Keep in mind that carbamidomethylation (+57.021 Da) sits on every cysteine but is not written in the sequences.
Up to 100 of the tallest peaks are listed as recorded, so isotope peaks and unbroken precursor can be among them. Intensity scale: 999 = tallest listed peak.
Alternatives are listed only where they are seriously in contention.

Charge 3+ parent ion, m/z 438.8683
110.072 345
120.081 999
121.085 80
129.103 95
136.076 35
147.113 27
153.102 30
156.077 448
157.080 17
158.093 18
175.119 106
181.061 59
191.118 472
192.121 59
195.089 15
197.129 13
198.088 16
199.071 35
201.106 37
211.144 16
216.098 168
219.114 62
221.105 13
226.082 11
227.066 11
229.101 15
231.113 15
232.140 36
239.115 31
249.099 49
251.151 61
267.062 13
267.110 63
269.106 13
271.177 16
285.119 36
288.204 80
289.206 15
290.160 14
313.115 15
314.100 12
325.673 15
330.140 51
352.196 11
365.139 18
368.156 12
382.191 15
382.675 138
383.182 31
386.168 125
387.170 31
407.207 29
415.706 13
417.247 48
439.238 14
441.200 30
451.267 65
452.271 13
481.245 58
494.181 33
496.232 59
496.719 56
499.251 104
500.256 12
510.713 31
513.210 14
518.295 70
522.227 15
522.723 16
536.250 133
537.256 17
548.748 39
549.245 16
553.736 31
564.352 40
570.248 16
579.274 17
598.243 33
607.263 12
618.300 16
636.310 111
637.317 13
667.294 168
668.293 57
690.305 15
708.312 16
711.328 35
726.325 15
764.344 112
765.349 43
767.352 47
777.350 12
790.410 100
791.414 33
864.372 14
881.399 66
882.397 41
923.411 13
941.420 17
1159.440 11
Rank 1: AFSQNMHLTEH, 99%
Modified residues: none
Theoretical neutral mass: 1313.5823 Da
Error: +0.6 ppm
Explained intensity: 62%
Cleavages seen: 8 of 10
Protein match: Endothelial zinc finger protein induced by tumor necrosis factor alpha (ZNF71, Q9NQZ8)
Protein positions: 278-288
Taxon: Homo sapiens
Neutral mass: 1313.583 Da
Marked peaks: 110.072 imm. H, 120.081 imm. F, 121.085 imm. F 13C, 156.077 y1, 157.080 y1 13C, 191.118 a2, 192.121 a2 13C, 198.088 int SQ-H2O, 201.106 b2-H2O, 216.098 int SQ, 219.114 b2, 251.151 int HL, 267.110 y2-H2O, 269.106 int MH, 285.119 y2, 330.140 int SQN, 352.196 int HLT, 368.156 y3-H2O, 382.191 int MHL, 386.168 y3, 387.170 y3 13C, 441.200 y7^2, 481.245 y4-H2O, 496.232 y8-H2O^2, 496.719 y8-NH3^2, 499.251 y4, 500.256 y4 13C, 548.748 y9^2, 549.245 y9^2 13C, 618.300 y5-H2O, 636.310 y5, 637.317 y5 13C, 767.352 y6, 864.372 y7-NH3, 881.399 y7, 882.397 y7 13C

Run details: The biological source of the sample is Homo sapiens. Ion dissociation was performed by HCD.